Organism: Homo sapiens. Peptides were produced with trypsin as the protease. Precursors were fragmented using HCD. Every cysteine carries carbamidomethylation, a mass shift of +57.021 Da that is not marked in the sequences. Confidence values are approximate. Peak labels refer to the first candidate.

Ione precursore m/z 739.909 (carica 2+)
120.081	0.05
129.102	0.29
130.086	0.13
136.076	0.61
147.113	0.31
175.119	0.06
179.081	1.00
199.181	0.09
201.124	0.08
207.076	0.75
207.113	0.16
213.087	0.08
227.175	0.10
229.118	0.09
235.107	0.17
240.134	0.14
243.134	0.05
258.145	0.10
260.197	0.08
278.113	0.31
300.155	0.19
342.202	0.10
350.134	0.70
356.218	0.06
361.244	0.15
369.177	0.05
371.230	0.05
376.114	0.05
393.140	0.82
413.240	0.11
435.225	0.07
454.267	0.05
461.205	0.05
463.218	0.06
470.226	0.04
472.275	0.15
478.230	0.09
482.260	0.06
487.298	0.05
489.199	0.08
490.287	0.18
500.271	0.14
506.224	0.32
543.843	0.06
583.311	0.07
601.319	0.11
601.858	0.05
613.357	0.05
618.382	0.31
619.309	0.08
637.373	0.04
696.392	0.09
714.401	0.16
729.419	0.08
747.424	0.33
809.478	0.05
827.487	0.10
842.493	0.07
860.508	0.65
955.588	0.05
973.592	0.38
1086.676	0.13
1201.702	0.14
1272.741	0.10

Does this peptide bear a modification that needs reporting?
Yes, the peptide bears carbamylation on the N-terminus.

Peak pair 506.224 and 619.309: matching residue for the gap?
They sit 113.085 apart, and that matches leucine or isoleucine (L/I) (residue mass 113.084).

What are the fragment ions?
- y1, 147.113
- y2, 260.197
- y3, 361.244
- y4, 490.287
- y5, 618.382
- y6, 747.424
- y7, 860.508
- y8, 973.592
- y8++, 487.298
- y9, 1086.676
- y9++, 543.843
- y10, 1201.702
- y11, 1272.741
- b1, 207.076
- b2, 278.113
- b3, 393.140
- b4, 506.224
- b5, 619.309
- y1-H2O, 129.102
- y1-NH3, 130.086
- y4-H2O, 472.275
- y6-H2O, 729.419
- y7-H2O, 842.493
- y8-H2O, 955.588
- a1, 179.081
- a4, 478.230
- internal LL-CO, 199.181
- internal DL-CO, 201.124
- internal LL, 227.175
- internal DL, 229.118
- internal EK-H2O, 240.134
- internal LE, 243.134
- internal EK, 258.145
- internal ADL, 300.155
- internal DLL, 342.202
- internal LLE, 356.218
- internal LEK, 371.230
- internal ADLL, 413.240
- internal LEKE, 500.271
- Imm-Y, 136.076

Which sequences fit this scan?
  [Carbamyl]-YADLLLEKETLK: secure, 99%

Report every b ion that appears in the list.
b1, b2, b3, b4 and b5.

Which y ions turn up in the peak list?
y1, y2, y3, y4, y5, y6, y7, y8, y9, y10 and y11.

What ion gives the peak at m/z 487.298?
The signal at m/z 487.298 is annotated y8++: the last 8 residues (LLEKETLK), charge 2+.